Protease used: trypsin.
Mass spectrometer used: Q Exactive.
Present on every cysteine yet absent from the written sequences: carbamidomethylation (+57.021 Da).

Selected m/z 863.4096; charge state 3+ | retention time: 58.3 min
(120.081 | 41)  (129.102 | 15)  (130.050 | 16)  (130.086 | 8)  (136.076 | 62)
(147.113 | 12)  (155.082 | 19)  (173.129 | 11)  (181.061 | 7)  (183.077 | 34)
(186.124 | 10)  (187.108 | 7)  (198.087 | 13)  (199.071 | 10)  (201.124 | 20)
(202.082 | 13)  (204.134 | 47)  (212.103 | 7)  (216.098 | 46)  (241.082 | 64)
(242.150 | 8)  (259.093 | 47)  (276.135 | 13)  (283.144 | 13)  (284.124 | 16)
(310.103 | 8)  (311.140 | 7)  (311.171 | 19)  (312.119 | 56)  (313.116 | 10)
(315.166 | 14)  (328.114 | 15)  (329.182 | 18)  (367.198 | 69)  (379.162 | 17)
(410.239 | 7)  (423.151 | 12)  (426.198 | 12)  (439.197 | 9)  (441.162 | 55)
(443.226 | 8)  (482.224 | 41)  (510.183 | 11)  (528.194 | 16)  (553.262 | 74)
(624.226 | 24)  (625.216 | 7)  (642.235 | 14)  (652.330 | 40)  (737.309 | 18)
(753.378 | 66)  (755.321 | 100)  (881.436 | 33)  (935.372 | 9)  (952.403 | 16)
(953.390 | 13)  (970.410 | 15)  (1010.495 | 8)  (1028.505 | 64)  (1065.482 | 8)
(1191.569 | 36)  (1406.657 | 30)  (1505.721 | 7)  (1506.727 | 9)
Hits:
1. [-17.0265]-QAEESNLQSLVSQYFQTVADYGK (0.99)
Elemental formula: C114H170N28O41 | Error: -0.3 ppm | Share of listed intensity explained: 93% | Cleavages seen: 19 of 22 | Measured neutral mass: 2587.207 Da | Stretches of unproven order: Q1-A2, Q8-S9, S12-Q13
Matched peaks: 120.081 -> immonium F, 129.102 -> y1-H2O, 130.086 -> y1-NH3, 136.076 -> immonium Y, 147.113 -> y1, 155.082 -> a2, 173.129 -> int. SL-CO, 183.077 -> b2, 186.124 -> y2-H2O, 187.108 -> y2-NH3, 198.087 -> int. QS-H2O, 201.124 -> int. SL, 202.082 -> int. SN, 204.134 -> y2, 216.098 -> int. QS, 241.082 -> int. EE-H2O, 242.150 -> int. LQ, 259.093 -> int. EE, 276.135 -> int. FQ, 283.144 -> int. YF-CO, 284.124 -> a3, 311.140 -> int. YF, 311.171 -> int. LQS-H2O, 312.119 -> b3, 315.166 -> int. SNL, 329.182 -> int. LQS, 367.198 -> y3, 379.162 -> int. SQY, 423.151 -> b4-H2O, 439.197 -> int. QYF, 441.162 -> b4, 443.226 -> int. SNLQ, 482.224 -> y4, 510.183 -> b5-H2O, 528.194 -> b5, 553.262 -> y5, 624.226 -> b6-H2O, 625.216 -> b6-NH3, 642.235 -> b6, 652.330 -> y6, 737.309 -> b7-H2O, 753.378 -> y7, 755.321 -> b7, 881.436 -> y8, 952.403 -> b9-H2O, 953.390 -> b9-NH3, 970.410 -> b9, 1010.495 -> y9-H2O, 1028.505 -> y9, 1065.482 -> b10-H2O, 1191.569 -> y10, 1406.657 -> y12, 1505.721 -> y13, 1506.727 -> y13 M+1